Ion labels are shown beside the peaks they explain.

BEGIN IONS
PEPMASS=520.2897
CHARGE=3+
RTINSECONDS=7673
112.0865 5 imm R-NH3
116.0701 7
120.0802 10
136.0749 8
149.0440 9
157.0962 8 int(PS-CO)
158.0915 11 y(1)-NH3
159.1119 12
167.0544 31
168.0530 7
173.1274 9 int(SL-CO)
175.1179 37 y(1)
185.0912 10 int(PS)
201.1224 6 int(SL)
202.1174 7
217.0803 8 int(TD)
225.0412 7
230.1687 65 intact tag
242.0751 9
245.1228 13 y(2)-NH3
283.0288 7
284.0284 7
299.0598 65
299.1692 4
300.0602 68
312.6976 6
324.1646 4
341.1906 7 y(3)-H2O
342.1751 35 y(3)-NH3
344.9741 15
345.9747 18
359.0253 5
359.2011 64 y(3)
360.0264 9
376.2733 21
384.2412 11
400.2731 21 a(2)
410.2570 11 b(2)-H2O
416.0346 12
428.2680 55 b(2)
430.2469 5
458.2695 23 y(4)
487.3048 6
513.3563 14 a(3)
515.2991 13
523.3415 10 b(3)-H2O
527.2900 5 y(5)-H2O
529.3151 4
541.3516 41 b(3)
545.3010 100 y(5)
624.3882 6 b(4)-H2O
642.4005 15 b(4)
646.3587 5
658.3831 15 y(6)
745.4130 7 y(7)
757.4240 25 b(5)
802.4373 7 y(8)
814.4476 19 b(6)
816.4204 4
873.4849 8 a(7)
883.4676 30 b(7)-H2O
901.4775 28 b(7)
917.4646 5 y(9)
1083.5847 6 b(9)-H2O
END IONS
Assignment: [TMT6plex]-PTITDGSLSVPSR
Probability: 99%
Monoisotopic mass: 1557.8565 Da; Precursor mass error: -5.9 ppm; Explained intensity: 65%; Cleavages seen: 10 of 12; Taxon: Rattus norvegicus; Measured neutral mass: 1557.847 Da; Specificity: one end was not made by the enzyme

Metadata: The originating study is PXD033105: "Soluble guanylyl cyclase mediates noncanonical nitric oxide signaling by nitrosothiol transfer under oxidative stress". The study covers Mus musculus and Rattus norvegicus. The sample was digested using trypsin. The peptides were measured on Q Exactive HF.